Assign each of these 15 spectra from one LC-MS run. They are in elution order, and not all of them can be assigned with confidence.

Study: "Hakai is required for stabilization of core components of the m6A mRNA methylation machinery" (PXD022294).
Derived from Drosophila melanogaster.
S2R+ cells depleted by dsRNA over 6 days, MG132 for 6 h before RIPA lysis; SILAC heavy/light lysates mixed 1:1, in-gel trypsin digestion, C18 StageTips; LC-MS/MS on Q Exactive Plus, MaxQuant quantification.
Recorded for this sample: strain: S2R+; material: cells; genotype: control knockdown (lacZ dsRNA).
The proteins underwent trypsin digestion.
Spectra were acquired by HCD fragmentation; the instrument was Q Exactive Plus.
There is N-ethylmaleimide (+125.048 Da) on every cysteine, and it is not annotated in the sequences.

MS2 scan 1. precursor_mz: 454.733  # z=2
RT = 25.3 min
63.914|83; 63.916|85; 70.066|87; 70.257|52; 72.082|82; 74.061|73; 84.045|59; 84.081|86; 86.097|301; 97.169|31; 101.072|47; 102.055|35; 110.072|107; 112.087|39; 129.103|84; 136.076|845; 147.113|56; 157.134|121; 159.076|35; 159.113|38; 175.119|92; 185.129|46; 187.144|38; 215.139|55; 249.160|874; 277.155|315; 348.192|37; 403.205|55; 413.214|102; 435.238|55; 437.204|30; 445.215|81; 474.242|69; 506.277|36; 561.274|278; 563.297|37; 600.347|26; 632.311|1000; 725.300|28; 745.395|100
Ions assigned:
m/z 175.119: y1 +R
m/z 403.205: y3 +NN
m/z 474.242: y4 +A
m/z 561.274: y5 +S
m/z 632.311: y6 +A
m/z 745.395: y7 +L
m/z 277.155: b2 +YL
m/z 348.192: b3 +A
m/z 249.160: a2
m/z 157.134: int LA-CO
m/z 159.076: int AS
m/z 185.129: int LA
m/z 86.097: imm L/I
m/z 112.087: imm R-NH3
m/z 136.076: imm Y
Potential peptides:
1. YLASANNR	near certain, 99%
Chemical formula: C38H61N13O13; Explained intensity: 74%; Bonds covered: 6 of 7

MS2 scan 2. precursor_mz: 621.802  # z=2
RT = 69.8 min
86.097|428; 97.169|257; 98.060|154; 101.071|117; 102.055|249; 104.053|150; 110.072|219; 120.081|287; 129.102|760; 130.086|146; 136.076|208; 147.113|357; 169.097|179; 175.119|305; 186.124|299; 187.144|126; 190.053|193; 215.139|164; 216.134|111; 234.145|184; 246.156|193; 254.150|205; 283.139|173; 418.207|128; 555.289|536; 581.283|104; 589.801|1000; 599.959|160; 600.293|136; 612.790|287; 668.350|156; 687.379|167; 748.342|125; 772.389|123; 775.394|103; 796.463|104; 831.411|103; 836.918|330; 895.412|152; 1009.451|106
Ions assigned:
m/z 147.113: y1 +K
m/z 234.145: y2 +S
m/z 748.342: b6
m/z 895.412: b7 +F
m/z 1009.451: b8 +N
m/z 129.102: y1-H2O
m/z 130.086: y1-NH3
m/z 216.134: y2-H2O
m/z 831.411: b7-CH4SO
m/z 589.801: precursor-CH4SO 2+
m/z 612.790: precursor-H2O 2+
m/z 102.055: imm E
m/z 104.053: imm M
m/z 120.081: imm F
Potential peptides:
1. RAM[Oxidation]PEFFNSK	very likely, 90%
Chemical formula: C55H83N15O16S; Explained intensity: 43%; Bonds covered: 4 of 9; From protein: Brahma associated protein 155 kDa (mor, Q9VF03); Location: 470-479

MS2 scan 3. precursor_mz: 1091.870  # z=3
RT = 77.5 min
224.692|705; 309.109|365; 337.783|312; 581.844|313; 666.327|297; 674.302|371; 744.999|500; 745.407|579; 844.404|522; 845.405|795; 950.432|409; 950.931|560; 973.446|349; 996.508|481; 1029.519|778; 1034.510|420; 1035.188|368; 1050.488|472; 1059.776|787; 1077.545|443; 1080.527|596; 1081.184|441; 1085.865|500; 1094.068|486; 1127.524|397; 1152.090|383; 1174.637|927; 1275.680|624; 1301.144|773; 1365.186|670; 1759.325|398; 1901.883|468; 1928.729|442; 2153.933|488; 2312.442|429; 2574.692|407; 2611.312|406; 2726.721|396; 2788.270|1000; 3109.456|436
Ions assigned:
m/z 745.407: y7
m/z 1174.637: y11
m/z 1275.680: y12 +T
m/z 1029.519: y19 2+
m/z 1365.186: y25 2+
m/z 1034.510: y28 3+ +DEK
m/z 674.302: b6
m/z 844.404: b8 +AV
m/z 973.446: b9 +E
m/z 950.432: b17 2+
m/z 1050.488: b19 2+ +VT
m/z 1127.524: b21-H2O 2+
m/z 3109.456: b29-H2O
m/z 1085.865: precursor-H2O 3+
m/z 950.931: b17 2+ 13C
Potential peptides:
1. TADEKEAVEDKPNQTQDVTTAEKPTLESAK	very likely, 90%
Chemical formula: C136H225N37O56; Explained intensity: 39%; Bonds covered: 10 of 29; From protein: Centrosome-associated zinc finger protein Cp190 (Cp190, Q24478); Location: 1024-1053

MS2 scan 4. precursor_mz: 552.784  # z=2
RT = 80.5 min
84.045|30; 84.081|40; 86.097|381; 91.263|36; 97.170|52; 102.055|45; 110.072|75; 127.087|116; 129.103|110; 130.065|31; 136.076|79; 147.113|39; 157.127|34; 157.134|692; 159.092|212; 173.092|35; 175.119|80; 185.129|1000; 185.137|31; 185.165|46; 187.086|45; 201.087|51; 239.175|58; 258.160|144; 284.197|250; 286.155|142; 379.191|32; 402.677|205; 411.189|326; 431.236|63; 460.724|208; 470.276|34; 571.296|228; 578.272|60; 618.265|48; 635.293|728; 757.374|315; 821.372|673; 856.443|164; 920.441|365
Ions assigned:
m/z 175.119: y1 +R
m/z 431.236: y3 +QQ
m/z 578.272: y4 +M[Oxidation]
m/z 635.293: y5 +G
m/z 821.372: y6 +W
m/z 411.189: y6 2+
m/z 920.441: y7 +V
m/z 460.724: y7 2+
m/z 185.129: b2 +AI
m/z 284.197: b3 +V
m/z 470.276: b4 +W
m/z 571.296: y5-CH4SO
m/z 618.265: y5-NH3
m/z 757.374: y6-CH4SO
m/z 379.191: y6-CH4SO 2+
m/z 402.677: y6-NH3 2+
m/z 856.443: y7-CH4SO
m/z 157.134: a2
m/z 258.160: int VW-CO
m/z 286.155: int VW
m/z 84.045: imm Q-NH3
m/z 86.097: imm L/I
m/z 159.092: imm W
Potential peptides:
1. AIVWGM[Oxidation]QQR	near certain, 99%
Chemical formula: C48H77N15O13S; Explained intensity: 87%; Bonds covered: 6 of 8

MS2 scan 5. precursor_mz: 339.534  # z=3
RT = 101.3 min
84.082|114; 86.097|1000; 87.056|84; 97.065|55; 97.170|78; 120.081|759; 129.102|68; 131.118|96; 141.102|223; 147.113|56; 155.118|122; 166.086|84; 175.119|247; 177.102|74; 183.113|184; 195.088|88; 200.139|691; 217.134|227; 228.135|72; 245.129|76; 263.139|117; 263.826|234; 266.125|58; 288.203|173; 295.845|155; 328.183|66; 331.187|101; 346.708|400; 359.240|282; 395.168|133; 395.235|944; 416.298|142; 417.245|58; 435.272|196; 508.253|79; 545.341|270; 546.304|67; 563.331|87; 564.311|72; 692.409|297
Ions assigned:
m/z 147.113: y1 +K
m/z 416.298: y3 +IR
m/z 545.341: y4 +E
m/z 692.409: y5 +F
m/z 346.708: y5 2+
m/z 395.235: y6 2+ +P
m/z 263.826: y6 3+
m/z 228.135: b2 +NL
m/z 129.102: y1-H2O
m/z 87.056: a1
m/z 200.139: a2
m/z 217.134: int PF-CO
m/z 245.129: int PF
m/z 546.304: int FEIR
m/z 84.082: imm K-NH3
m/z 86.097: imm L/I
m/z 120.081: imm F
Potential peptides:
1. NLPFEIRK	near certain, 99%
Chemical formula: C47H77N13O12; Explained intensity: 66%; Bonds covered: 5 of 7; From protein: Aspartyl-tRNA synthetase, mitochondrial, isoform D (AspRS-m, M9PDL2); Location: 566-573

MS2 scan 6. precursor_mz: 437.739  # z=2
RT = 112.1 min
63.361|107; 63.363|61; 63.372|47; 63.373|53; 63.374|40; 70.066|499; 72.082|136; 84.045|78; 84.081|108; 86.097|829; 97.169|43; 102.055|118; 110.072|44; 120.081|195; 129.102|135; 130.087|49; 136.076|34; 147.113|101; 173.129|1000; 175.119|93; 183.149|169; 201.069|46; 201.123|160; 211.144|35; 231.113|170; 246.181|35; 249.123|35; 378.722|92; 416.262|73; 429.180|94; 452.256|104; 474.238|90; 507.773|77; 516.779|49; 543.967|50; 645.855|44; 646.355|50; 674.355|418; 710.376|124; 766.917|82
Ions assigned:
m/z 147.113: y1 +K
m/z 246.181: y2 +V
m/z 474.238: y3 +C
m/z 674.355: y5 +SI
m/z 201.123: b2 +SI
m/z 129.102: y1-H2O
m/z 130.087: y1-NH3
m/z 173.129: a2
m/z 429.180: int SIC
m/z 72.082: imm V
m/z 84.081: imm K-NH3
m/z 86.097: imm L/I
Potential peptides:
1. SISICVK	very likely, 95%
Chemical formula: C38H67N9O12S; Explained intensity: 55%; Bonds covered: 4 of 6; From protein: Protein MON2 homolog (mon2, Q9VLT1); Location: 1353-1359

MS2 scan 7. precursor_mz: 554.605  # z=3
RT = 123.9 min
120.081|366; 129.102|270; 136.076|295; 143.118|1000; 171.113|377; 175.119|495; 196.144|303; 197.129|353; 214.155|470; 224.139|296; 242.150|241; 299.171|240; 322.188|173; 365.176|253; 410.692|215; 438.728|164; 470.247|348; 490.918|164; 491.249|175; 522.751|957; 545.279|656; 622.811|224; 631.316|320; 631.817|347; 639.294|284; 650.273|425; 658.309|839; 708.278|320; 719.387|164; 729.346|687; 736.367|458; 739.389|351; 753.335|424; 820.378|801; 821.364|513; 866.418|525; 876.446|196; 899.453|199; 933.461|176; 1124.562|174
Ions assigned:
m/z 175.119: y1 +R
m/z 470.247: y4 +GTH
m/z 658.309: y6 +GM
m/z 729.346: y7 +A
m/z 365.176: y7 2+
m/z 899.453: y9 +GL
m/z 650.273: b6
m/z 820.378: b8 +LG
m/z 410.692: b8 2+
m/z 933.461: b9 +L
m/z 242.150: int GLA
Potential peptides:
1. HGGCLGLGLAGMGTHR	very likely, 90%
Chemical formula: C69H112N24O20S2; Explained intensity: 31%; Bonds covered: 7 of 15; From protein: 26S proteasome non-ATPase regulatory subunit 1 (Rpn2, Q9V3P6); Location: 490-505
Probably mixed in: GLQVHTFHGNFFVR, 3+, precursor 553.62. Ions: b2 171.113, b3 299.171, y6 739.389, y7 876.446, y9 1124.562

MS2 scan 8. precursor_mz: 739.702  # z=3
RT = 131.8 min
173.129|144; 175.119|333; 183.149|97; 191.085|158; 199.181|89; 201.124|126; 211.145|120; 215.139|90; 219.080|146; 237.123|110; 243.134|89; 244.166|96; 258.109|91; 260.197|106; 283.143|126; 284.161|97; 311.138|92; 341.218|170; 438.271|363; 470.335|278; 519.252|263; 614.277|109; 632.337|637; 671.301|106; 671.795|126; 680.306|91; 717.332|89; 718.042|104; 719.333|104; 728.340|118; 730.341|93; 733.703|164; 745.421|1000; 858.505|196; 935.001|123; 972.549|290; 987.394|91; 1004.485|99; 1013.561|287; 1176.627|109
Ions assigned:
m/z 175.119: y1 +R
m/z 519.252: y4 +TNE
m/z 632.337: y5 +L
m/z 745.421: y6 +I
m/z 858.505: y7 +I
m/z 972.549: y8 +N
m/z 258.109: b2 +QE
m/z 680.306: b12 2+
m/z 987.394: b9-NH3
m/z 614.277: b11-H2O 2+
m/z 671.301: b12-H2O 2+
m/z 671.795: b12-NH3 2+
m/z 728.340: b13-NH3 2+
m/z 733.703: precursor-H2O 3+
m/z 215.139: int LT
m/z 243.134: int EL
m/z 341.218: int NII
Potential peptides:
1. QEDAEKSSELQNIILTNER	very likely, 90%
Chemical formula: C91H153N27O37; Explained intensity: 56%; Bonds covered: 7 of 18; From protein: Kinesin heavy chain (Khc, P17210); Location: 777-795

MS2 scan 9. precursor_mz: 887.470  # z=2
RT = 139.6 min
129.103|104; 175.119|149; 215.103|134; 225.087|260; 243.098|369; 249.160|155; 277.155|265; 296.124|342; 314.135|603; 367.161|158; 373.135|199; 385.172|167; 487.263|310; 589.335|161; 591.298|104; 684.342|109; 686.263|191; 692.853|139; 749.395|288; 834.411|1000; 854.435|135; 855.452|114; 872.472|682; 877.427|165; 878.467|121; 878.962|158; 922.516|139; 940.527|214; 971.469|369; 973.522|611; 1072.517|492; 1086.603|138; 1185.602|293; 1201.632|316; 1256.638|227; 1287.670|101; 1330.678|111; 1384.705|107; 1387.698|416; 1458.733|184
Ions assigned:
m/z 175.119: y1 +R
m/z 487.263: y4 +PTN
m/z 834.411: y7 +PSY
m/z 971.469: y8 +H
m/z 1072.517: y9 +T
m/z 1185.602: y10 +L
m/z 1256.638: y11 +A
m/z 749.395: y13 2+ +LQ
m/z 277.155: b2 +YL
m/z 589.335: b5 +LQA
m/z 940.527: b8 +LTH
m/z 1287.670: b11 +PSY
m/z 922.516: b8-H2O
m/z 249.160: a2
m/z 878.467: precursor-H2O 2+
m/z 878.962: precursor-NH3 2+
Potential peptides:
1. YLLQALTHPSYPTNR	near certain, 99%
Chemical formula: C81H124N22O23; Explained intensity: 43%; Bonds covered: 8 of 14

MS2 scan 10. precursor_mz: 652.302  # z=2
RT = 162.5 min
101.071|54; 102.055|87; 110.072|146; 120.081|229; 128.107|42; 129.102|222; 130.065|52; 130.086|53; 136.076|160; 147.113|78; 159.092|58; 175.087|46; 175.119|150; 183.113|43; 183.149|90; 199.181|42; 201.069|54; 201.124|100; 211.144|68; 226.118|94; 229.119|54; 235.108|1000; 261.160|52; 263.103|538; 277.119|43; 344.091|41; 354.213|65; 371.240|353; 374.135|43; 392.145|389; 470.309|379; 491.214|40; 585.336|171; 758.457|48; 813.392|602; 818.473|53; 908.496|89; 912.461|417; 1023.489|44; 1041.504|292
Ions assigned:
m/z 175.119: y1 +R
m/z 371.240: y3 +PV
m/z 470.309: y4 +V
m/z 585.336: y5 +D
m/z 813.392: y6 +C
m/z 912.461: y7 +V
m/z 1041.504: y8 +E
m/z 263.103: b2 +DF
m/z 392.145: b3 +E
m/z 491.214: b4 +V
m/z 354.213: y3-NH3
m/z 1023.489: y8-H2O
m/z 374.135: b3-H2O
m/z 235.108: a2
m/z 201.124: int EV-CO
m/z 229.119: int EV
m/z 277.119: int FE
m/z 344.091: int CD
m/z 102.055: imm E
m/z 120.081: imm F
Potential peptides:
1. DFEVCDVPVR	near certain, 99%
Chemical formula: C57H86N14O19S; Explained intensity: 77%; Bonds covered: 7 of 9; From protein: Coatomer subunit beta' (beta'COP, O62621); Location: 52-61

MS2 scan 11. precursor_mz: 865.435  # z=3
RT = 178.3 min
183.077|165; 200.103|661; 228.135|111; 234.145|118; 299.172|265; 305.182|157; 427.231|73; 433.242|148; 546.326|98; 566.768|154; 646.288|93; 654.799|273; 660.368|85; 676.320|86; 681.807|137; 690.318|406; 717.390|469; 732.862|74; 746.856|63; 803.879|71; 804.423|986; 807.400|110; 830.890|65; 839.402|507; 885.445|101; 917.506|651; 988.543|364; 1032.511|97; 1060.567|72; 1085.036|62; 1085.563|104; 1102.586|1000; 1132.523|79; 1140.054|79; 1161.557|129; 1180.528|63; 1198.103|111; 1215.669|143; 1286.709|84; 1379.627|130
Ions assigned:
m/z 234.145: y2 +SK
m/z 305.182: y3 +A
m/z 433.242: y4 +Q
m/z 546.326: y5 +L
m/z 660.368: y6 +N
m/z 717.390: y7 +G
m/z 804.423: y8 +S
m/z 917.506: y9 +L
m/z 988.543: y10 +A
m/z 1102.586: y11 +N
m/z 1215.669: y12 +I
m/z 1286.709: y13 +A
m/z 1198.103: y22 2+
m/z 200.103: b2 +AQ
m/z 299.172: b3 +V
m/z 427.231: b4 +Q
m/z 885.445: b8
m/z 1032.511: b9 +F
m/z 1161.557: b10 +E
m/z 654.799: b11 2+ +M[Oxidation]
m/z 1379.627: b12 +A
m/z 690.318: b12 2+
m/z 746.856: b13 2+ +I
m/z 803.879: b14 2+ +N
m/z 839.402: b15 2+ +A
m/z 1085.563: y11-NH3
m/z 1140.054: y21-NH3 2+
m/z 183.077: b2-NH3
m/z 646.288: b11-NH3 2+
m/z 681.807: b12-NH3 2+
m/z 830.890: b15-NH3 2+
m/z 228.135: int QV
Potential peptides:
1. AQVQNSKEFEM[Oxidation]AINALSGNLQASK	near certain, 99%
Chemical formula: C109H180N32O39S; Explained intensity: 92%; Bonds covered: 18 of 23

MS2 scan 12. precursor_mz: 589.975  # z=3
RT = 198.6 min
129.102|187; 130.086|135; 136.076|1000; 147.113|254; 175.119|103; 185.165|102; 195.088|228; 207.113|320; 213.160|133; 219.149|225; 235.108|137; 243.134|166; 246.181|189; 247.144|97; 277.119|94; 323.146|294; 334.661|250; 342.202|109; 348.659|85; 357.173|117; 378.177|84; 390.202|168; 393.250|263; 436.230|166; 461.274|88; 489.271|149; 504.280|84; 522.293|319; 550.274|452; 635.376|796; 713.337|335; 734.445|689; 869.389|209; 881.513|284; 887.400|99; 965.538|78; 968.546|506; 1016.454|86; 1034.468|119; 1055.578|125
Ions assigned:
m/z 147.113: y1 +K
m/z 246.181: y2 +V
m/z 393.250: y3 +F
m/z 522.293: y4 +E
m/z 635.376: y5 +L
m/z 734.445: y6 +V
m/z 881.513: y7 +F
m/z 968.546: y8 +S
m/z 1055.578: y9 +S
m/z 195.088: b2 +GH
m/z 323.146: b3 +Q
m/z 436.230: b4 +L
m/z 550.274: b5 +N
m/z 713.337: b6 +Y
m/z 357.173: b6 2+
m/z 887.400: b8 +SS
m/z 1034.468: b9 +F
m/z 129.102: y1-H2O
m/z 130.086: y1-NH3
m/z 504.280: y4-H2O
m/z 348.659: b6-NH3 2+
m/z 869.389: b8-H2O
m/z 1016.454: b9-H2O
m/z 185.165: int VL-CO
m/z 207.113: int SF-CO
m/z 213.160: int VL
m/z 219.149: int FV-CO
m/z 235.108: int SF
m/z 243.134: int LE
m/z 247.144: int FV
m/z 277.119: int EF
m/z 342.202: int VLE
m/z 390.202: int LEF
m/z 489.271: int FVLE
m/z 136.076: imm Y
Potential peptides:
1. GHQLNYSSFVLEFVK	near certain, 99%
Chemical formula: C83H122N20O23; Explained intensity: 94%; Bonds covered: 13 of 14; From protein: C11.1, isoform A (c11.1, Q9W350); Location: 1645-1659

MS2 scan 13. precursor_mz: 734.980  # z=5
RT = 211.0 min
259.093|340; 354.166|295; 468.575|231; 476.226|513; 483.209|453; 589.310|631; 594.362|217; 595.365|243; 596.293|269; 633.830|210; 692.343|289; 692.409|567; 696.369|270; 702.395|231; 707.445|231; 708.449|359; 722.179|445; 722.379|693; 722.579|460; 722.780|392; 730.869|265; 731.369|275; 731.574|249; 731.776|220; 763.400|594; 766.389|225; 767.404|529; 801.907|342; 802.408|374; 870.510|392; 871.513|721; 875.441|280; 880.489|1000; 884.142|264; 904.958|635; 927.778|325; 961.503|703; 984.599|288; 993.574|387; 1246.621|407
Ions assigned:
m/z 692.409: y5
m/z 633.830: y11 2+
m/z 468.575: y12 3+ +H
m/z 730.869: y13 2+ +G
m/z 766.389: y14 2+ +A
m/z 801.907: y15 2+ +A
m/z 875.441: y16 2+ +F
m/z 763.400: y21 3+
m/z 1246.621: b10
m/z 692.343: b11 2+ +H
m/z 904.958: b15 2+
m/z 961.503: b16 2+ +L
m/z 802.408: b21 3+
m/z 927.778: b25 3+
m/z 722.179: precursor-CH4SO 5+
m/z 731.369: precursor-H2O 5+
m/z 731.574: precursor-NH3 5+
m/z 722.379: precursor-CH4SO 5+ 13C
m/z 722.579: precursor-CH4SO 5+ 13C2
m/z 722.780: precursor-CH4SO 5+ 13C3
m/z 731.776: precursor-NH3 5+ 13C
Potential peptides:
1. DNERFWILTAHPTLNLFAAGHDGGM[Oxidation]VVFKLER	very likely, 90%
Chemical formula: C167H252N46O46S; Explained intensity: 52%; Bonds covered: 11 of 31; From protein: Coatomer subunit alpha (alphaCOP, O77285); Location: 293-324

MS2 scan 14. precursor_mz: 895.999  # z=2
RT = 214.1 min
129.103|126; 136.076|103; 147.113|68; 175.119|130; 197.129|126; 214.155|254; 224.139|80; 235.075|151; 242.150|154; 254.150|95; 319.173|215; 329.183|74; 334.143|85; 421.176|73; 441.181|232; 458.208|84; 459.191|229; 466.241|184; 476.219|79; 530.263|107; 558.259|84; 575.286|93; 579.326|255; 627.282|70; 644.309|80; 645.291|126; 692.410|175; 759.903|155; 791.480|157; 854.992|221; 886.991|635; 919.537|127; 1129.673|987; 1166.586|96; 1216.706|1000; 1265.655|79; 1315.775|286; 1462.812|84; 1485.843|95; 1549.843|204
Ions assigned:
m/z 175.119: y1 +R
m/z 319.173: y3 +GS
m/z 466.241: y4 +F
m/z 579.326: y5 +L
m/z 692.410: y6 +I
m/z 791.480: y7 +V
m/z 919.537: y8 +Q
m/z 1129.673: y10 +PL
m/z 1216.706: y11 +S
m/z 1315.775: y12 +V
m/z 1462.812: y13 +M[Oxidation]
m/z 1549.843: y14 +S
m/z 242.150: b2 +QL
m/z 329.183: b3 +S
m/z 476.219: b4 +M[Oxidation]
m/z 575.286: b5 +V
m/z 1485.843: y14-CH4SO
m/z 224.139: b2-H2O
m/z 458.208: b4-H2O
m/z 459.191: b4-NH3
m/z 558.259: b5-NH3
m/z 644.309: b6-H2O
m/z 645.291: b6-NH3
m/z 214.155: a2
m/z 886.991: precursor-H2O 2+
m/z 235.075: int SM[Oxidation]
m/z 334.143: int SM[Oxidation]V
m/z 421.176: int SM[Oxidation]VS
Potential peptides:
1. QLSM[Oxidation]VSPLQVILFGSR	near certain, 99%
Chemical formula: C80H135N21O23S; Explained intensity: 81%; Bonds covered: 12 of 15; From protein: Dosage compensation regulator mle (mle, P24785); Location: 1065-1080

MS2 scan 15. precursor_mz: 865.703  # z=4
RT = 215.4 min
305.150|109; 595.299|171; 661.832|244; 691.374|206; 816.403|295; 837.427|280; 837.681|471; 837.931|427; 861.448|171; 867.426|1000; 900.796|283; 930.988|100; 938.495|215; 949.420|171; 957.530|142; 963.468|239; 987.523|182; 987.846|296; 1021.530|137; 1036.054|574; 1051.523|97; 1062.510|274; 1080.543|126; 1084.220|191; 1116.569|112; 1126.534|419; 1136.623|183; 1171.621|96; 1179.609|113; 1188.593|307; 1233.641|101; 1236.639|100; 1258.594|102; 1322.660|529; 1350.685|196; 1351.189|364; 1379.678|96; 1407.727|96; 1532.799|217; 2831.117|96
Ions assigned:
m/z 930.988: y14 2+
m/z 987.523: y15 2+ +L
m/z 1036.054: y16 2+ +P
m/z 1171.621: y19 2+ +ASL
m/z 1350.685: y23 2+
m/z 900.796: y23 3+
m/z 938.495: y24 3+ +I
m/z 837.427: y29 4+
m/z 1258.594: b13-H2O
m/z 861.448: precursor-NH3 4+
m/z 837.681: y29 4+ 13C
m/z 837.931: y29 4+ 13C2
m/z 1351.189: y23 2+ 13C
Potential peptides:
1. LPSTTFIGGDEASLPLKEILNRLENVYCNK	toss-up, 60%